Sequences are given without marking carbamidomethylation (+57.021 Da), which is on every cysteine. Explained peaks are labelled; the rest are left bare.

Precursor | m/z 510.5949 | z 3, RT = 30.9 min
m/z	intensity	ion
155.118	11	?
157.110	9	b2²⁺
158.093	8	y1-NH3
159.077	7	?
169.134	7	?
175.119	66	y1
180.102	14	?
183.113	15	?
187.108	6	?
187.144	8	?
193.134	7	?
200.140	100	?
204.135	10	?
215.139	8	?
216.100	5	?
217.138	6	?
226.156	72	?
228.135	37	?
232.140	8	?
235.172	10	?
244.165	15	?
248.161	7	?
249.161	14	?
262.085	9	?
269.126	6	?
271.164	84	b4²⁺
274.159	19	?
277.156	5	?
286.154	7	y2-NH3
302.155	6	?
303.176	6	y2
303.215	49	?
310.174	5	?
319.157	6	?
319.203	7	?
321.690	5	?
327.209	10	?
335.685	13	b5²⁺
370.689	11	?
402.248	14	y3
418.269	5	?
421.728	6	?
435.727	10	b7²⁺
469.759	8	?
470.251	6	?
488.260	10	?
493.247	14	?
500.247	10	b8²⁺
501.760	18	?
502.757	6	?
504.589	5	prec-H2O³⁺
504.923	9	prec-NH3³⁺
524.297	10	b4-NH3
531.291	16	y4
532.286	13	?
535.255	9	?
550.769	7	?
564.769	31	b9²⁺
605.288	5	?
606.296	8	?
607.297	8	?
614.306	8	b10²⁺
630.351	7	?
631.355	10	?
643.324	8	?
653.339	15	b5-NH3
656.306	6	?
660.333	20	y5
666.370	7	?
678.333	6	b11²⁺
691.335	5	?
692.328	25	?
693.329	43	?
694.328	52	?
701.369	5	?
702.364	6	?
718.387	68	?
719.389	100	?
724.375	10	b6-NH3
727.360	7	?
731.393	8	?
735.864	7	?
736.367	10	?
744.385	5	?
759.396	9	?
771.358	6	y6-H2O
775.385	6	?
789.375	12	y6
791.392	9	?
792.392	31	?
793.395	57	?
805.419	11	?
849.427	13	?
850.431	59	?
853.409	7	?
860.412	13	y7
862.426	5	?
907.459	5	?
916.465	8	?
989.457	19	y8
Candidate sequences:
1. RRLDEAEEEVQR 0.99
Mods: none; Formula: C61H104N22O24; Calculated monoisotopic mass: 1528.7594 Da; Error: +2.3 ppm; Backbone bonds with an ion: 9 of 11; Precursor neutral mass: 1528.763 Da

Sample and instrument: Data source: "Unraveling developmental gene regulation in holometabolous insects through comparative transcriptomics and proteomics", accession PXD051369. The sample analysed here came from Bombyx mori. Conditions of this sample: material: whole animal; time: pupa, day 3 post-pupation; stage: pupa. Enzymatic digestion was performed using trypsin. The mass spectrometer used was Orbitrap Exploris 480, with HCD as the fragmentation method.